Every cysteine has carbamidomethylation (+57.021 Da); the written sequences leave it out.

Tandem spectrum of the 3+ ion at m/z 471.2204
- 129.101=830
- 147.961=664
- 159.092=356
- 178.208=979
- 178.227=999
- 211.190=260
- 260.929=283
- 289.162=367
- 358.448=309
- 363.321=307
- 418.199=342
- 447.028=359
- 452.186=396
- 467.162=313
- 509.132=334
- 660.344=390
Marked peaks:
y2 +NR: 289.16
y3 +E: 418.20
y4 +K(+114.04): 660.34
b5: 452.19
immonium W: 159.09
Likeliest peptide: HGEGAWNK(+114.04)ENR (0.90)
Modifications: a diglycine remnant of ubiquitin on K8; Error: +0.4 ppm; Bond coverage: 4 of 10; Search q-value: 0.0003; Neutral mass: 1410.639 Da; Order taken from the database: H1-A5, W6-N7, N10-R11

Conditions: Sample origin: Homo sapiens. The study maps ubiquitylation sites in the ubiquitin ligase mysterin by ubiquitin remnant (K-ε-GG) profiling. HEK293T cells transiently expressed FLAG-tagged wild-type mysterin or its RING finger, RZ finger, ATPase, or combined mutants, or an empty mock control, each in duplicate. Sample conditions: strain: HEK293T; material: cells; genotype: mysterin RING finger and ATPase mutant (H4014N/K2426A/K2775A) overexpression; extract: K-ε-GG ubiquitin remnant peptide enrichment. Protease for the digest: trypsin. Instrument: Orbitrap Fusion Lumos; fragmentation: HCD.